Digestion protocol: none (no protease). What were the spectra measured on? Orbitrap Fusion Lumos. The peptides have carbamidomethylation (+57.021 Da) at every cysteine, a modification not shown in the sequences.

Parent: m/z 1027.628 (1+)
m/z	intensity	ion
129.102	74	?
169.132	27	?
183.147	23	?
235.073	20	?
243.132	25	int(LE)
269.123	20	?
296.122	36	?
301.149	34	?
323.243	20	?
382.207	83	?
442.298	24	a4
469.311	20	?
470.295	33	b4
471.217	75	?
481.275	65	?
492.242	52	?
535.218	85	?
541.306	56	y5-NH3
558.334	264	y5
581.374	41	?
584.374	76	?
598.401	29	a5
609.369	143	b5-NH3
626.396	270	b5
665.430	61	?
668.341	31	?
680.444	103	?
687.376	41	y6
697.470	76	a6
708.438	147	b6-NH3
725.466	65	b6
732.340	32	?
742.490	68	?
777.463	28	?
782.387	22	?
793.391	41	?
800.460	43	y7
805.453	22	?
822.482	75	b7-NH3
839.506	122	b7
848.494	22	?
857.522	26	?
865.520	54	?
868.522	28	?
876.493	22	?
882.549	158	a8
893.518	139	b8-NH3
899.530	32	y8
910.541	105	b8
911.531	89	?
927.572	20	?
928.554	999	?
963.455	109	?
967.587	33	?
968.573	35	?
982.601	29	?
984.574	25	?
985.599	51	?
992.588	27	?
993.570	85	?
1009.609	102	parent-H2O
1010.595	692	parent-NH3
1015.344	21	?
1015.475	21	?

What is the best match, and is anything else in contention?
KVLERVNAV
Estimated confidence: 0.99

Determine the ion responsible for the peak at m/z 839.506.
Ion b7 is the peak at m/z 839.506: the first 7 residues (KVLERVN), charge 1+.